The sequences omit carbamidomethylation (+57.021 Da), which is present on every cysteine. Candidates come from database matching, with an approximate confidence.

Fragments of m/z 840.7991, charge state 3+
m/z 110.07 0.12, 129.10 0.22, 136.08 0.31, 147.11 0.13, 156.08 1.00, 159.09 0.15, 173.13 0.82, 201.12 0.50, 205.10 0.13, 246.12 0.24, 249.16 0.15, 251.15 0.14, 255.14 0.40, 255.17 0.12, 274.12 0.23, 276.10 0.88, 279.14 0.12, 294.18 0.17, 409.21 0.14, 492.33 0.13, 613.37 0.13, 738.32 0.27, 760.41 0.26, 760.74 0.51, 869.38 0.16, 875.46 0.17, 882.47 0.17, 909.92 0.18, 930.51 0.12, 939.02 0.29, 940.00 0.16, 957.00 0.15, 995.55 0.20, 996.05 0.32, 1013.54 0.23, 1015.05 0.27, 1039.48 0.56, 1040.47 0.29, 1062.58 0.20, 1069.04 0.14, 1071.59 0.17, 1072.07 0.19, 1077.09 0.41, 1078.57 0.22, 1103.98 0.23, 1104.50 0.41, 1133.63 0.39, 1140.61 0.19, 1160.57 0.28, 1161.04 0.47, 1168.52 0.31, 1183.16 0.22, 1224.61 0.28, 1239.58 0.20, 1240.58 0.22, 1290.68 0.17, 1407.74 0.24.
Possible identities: {"KIHLTEN(+0.98)GIRVDIGDTIIYLVH": 0.65}
Observed mass: 2519.375 Da
Marked peaks: 156.08 (y1), 255.14 (y2), 1015.05 (y18^2), 1071.59 (y19^2), 760.41 (y20^3), 492.33 (b4), 882.47 (b16^2), 939.02 (b17^2), 995.55 (b18^2), 1077.09 (b19^2), 1133.63 (b20^2), 1183.16 (b21^2), 1062.58 (y19-H2O^2), 930.51 (b17-NH3^2), 110.07 (imm H), 136.08 (imm Y), 760.74 (y20^3 M+1), 996.05 (b18^2 M+1)

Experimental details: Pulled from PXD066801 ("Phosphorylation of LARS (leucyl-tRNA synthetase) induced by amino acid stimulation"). Source species: Homo sapiens. Conditions of this sample: strain: HEK293T; material: cells; genotype: overexpression of FLAG-tagged LARS; extract: anti-FLAG affinity purification, in-gel digest of LARS band. The proteins had been digested by trypsin. MS/MS acquired on Orbitrap Eclipse.